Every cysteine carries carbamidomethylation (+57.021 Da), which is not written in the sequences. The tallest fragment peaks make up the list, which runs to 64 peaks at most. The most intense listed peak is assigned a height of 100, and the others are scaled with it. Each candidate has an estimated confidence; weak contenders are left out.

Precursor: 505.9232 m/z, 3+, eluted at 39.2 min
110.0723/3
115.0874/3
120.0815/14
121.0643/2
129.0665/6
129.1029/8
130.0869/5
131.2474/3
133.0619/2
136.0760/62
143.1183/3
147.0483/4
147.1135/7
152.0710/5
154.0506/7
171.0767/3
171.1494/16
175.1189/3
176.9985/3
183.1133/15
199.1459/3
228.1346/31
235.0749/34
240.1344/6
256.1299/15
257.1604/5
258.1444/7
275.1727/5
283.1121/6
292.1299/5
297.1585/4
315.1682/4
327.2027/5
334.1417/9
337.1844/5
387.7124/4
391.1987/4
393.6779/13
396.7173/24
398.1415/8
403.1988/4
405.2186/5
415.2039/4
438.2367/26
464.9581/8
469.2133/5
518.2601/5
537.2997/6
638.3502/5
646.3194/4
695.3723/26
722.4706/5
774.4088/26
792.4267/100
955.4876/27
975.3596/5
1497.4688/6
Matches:
* GAVVSM[+15.9949]YPGTVYQK	firm
Modified residues: oxidation on M6 | Molecular formula: C68H106N16O21S | Calculated monoisotopic mass: 1514.7439 Da | Error: +2.5 ppm | Intensity explained: 76% | Bonds covered: 11 of 13 | Protein: SET domain-containing protein 9 (SETD9, Q8NE22) | Protein positions: 148-161 | Protein's organism: Homo sapiens | Order not shown by the fragments: G1-A2, S5-M6
Identified fragments:
792.4267 → y7
136.0760 → Imm-Y
235.0749 → int. SM[+15.9949]
228.1346 → b3
955.4876 → y8
774.4088 → y7-H2O
438.2367 → y3
695.3723 → y6
396.7173 → y7++
171.1494 → int. VV-CO
256.1299 → int. PGT
334.1417 → int. VSM[+15.9949]
129.1029 → y1-H2O
398.1415 → int. SM[+15.9949]Y
147.1135 → y1
258.1444 → y2-NH3
537.2997 → y4
129.0665 → b2
638.3502 → y5
327.2027 → b4
275.1727 → y2
257.1604 → y2-H2O
130.0869 → y1-NH3
518.2601 → int. PGTVY
292.1299 → int. YQ
387.7124 → y7-H2O++
646.3194 → int. PGTVYQ
391.1987 → int. VYQ
199.1459 → int. VV

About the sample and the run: Source organism: Homo sapiens. The protein sample was treated with trypsin for digestion. Spectra were acquired by HCD fragmentation.